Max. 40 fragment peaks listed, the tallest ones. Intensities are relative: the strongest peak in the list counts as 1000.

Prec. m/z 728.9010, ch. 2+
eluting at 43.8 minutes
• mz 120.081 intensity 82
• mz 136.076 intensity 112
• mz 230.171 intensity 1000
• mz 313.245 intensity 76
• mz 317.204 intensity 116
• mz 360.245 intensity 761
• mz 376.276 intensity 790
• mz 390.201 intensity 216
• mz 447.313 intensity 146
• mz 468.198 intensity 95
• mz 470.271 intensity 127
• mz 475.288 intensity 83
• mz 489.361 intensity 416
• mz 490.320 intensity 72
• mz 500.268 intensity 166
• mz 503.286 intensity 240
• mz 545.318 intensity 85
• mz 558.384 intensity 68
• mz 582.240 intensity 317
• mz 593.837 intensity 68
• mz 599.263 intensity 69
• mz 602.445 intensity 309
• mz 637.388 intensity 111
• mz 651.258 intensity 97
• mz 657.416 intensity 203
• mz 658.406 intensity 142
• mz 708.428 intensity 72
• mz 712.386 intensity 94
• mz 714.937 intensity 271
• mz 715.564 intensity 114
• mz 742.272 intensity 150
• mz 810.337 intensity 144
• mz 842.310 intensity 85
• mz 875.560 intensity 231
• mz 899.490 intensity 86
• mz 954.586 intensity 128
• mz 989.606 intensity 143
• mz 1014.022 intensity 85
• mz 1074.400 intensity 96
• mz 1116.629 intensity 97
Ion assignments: y1 +K[+229.1629] = 376.276, y2 +L = 489.361, y3 +L = 602.445, y5 +C[+57.0215]L = 875.560, y6 +N = 989.606, b1 +[+229.1629]-S = 317.204, b2 +C[+47.9847] = 468.198, b3 +N = 582.240, b4 +C[+57.0215] = 742.272, cleaved tag = 230.171
Candidate peptides:
1. [+229.1629]-SC[+47.9847]NC[+57.0215]LLLK[+229.1629] | very likely
Calculated monoisotopic mass: 1455.7831 Da
Matched intensity: 46%
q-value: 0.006
Precursor neutral mass: 1455.787 Da
Residues whose order the peaks leave open: none

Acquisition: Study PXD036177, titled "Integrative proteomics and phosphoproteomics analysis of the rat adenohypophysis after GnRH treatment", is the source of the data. Sample origin: Rattus norvegicus. Experimental condition: material: adenohypophysis; multiplexed conditions: negative control and GnRH (gonadorelin) treated. The proteins underwent trypsin digestion. Spectra from Q Exactive HF, fragmentation method HCD.